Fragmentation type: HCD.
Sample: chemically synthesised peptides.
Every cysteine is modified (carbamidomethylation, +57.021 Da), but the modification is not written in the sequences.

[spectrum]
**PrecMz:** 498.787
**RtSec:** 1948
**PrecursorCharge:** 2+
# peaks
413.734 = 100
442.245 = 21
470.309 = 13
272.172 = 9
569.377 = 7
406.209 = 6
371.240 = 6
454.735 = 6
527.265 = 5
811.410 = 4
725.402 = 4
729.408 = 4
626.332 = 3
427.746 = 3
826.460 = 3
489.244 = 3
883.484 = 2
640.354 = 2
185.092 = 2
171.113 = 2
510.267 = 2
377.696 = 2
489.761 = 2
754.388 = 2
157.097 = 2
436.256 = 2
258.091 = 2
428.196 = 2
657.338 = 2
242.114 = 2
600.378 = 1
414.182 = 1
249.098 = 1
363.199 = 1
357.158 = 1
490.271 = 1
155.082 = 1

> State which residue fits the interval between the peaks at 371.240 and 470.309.
Difference 99.069, in line with valine (V) (residue mass 99.068).

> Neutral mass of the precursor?
It is 995.559 Da, since (m/z − 1.00728) × 2 gives that value.

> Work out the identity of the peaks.
y7++ 413.734
y8++ 442.245
y4+ 470.309
y2+ 272.172
y5+ 569.377
y3+ 371.240
b5+ 527.265
b7+ 725.402
y6+ 729.408
b6+ 626.332
y7+ 826.460
y8+ 883.484
b2+ 171.113
internal PC 258.091
b4+ 428.196
internal GPCV 414.182
internal PCV 357.158
parent-NH3++ 490.271
internal GP 155.082

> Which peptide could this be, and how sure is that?
LGPCVVVPR, very strong, 99%
Further peaks fit a co-eluting peptide: SPGPFFSTR (2+, m/z 498.25): b2+ 185.092, b3+ 242.114, y3+ 363.199, y4+ 510.267, y5+ 657.338, y6+ 754.388, y7+ 811.410